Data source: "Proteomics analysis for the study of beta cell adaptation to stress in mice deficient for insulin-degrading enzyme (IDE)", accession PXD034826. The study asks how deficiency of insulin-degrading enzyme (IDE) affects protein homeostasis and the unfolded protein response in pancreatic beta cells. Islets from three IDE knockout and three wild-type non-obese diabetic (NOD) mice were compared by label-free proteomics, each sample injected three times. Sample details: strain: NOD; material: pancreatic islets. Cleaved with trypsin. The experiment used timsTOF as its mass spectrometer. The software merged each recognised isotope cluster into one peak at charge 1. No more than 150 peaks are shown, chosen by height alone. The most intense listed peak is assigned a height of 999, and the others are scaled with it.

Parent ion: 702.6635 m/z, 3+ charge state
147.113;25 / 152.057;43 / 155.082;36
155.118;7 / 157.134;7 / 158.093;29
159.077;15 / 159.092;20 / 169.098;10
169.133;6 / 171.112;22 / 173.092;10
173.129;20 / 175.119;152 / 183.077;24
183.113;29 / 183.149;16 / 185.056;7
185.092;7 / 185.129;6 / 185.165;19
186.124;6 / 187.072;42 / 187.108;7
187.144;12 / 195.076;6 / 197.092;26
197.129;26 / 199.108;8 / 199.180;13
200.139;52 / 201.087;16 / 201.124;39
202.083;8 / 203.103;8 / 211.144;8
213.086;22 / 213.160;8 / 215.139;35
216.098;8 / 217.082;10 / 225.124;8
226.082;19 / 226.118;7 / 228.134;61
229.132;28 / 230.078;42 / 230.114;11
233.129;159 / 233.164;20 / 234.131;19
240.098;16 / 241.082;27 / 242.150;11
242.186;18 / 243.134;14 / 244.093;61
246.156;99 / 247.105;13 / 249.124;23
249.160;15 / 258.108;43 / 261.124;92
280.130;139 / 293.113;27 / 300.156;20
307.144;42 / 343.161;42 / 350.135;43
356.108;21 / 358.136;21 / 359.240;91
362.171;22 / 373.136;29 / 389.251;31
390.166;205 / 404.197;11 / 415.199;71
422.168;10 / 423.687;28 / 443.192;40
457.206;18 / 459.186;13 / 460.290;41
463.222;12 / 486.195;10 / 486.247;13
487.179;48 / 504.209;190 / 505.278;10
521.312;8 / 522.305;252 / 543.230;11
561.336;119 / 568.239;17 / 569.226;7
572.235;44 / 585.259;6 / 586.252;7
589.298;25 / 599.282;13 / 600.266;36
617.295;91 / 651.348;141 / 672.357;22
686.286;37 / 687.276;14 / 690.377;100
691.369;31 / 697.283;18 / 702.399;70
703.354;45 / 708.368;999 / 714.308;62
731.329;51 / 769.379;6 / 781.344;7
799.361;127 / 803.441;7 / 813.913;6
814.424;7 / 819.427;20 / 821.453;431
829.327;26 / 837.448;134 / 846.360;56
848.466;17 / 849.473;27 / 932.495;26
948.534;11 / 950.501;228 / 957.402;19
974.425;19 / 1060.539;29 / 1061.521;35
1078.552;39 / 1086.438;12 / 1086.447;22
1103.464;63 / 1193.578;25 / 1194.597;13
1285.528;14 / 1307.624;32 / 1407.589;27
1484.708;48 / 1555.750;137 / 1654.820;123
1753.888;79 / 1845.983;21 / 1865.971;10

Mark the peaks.
175.119: y(1)+
246.156: y(2)+
359.240: y(3)+
522.305: y(4)+
651.348: y(5)+
708.368: y(6)+
821.453: y(7)+
950.501: y(8)+
1078.552: y(9)+
1193.578: y(10)+
1307.624: y(11)+
183.077: b(2)+
280.130: b(3)+
443.192: b(4)+
572.235: b(5)+
799.361: b(7)+
1285.528: b(11)+
158.093: y(1)-NH3+
229.132: y(2)-NH3+
505.278: y(4)-NH3+
803.441: y(7)-H2O+
1060.539: y(9)-H2O+
1061.521: y(9)-NH3+
781.344: b(7)-H2O+
155.082: a(2)+
415.199: a(4)+
157.134: internal LA-CO
159.077: internal GE-CO
169.098: internal AP
171.112: internal LG
185.129: internal LA
187.072: internal GE
200.139: internal NL-CO
202.083: internal ND-CO
215.139: internal EL-CO
216.098: internal EN-CO
225.124: internal EL-H2O
226.082: internal EN-H2O
228.134: internal NL
230.078: internal ND
230.114: internal QE-CO
233.129: internal PY-CO
240.098: internal QE-H2O
243.134: internal EL
244.093: internal EN
258.108: internal QE
261.124: internal PY
293.113: internal YE
300.156: internal ELG
343.161: internal LND
350.135: internal GEY
358.136: internal NDQ
373.136: internal DQE
390.166: internal PYE
457.206: internal NLND
463.222: internal LGEY
487.179: internal NDQE
504.209: internal PYEN
617.295: internal PYENL
234.131: internal PY-CO isotope

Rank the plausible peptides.
(pyro)-QAPYENLNDQELGEYLAR
Confidence: almost certain

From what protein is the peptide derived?
Secretogranin-2 (Scg2, Q03517), residues 493 to 510.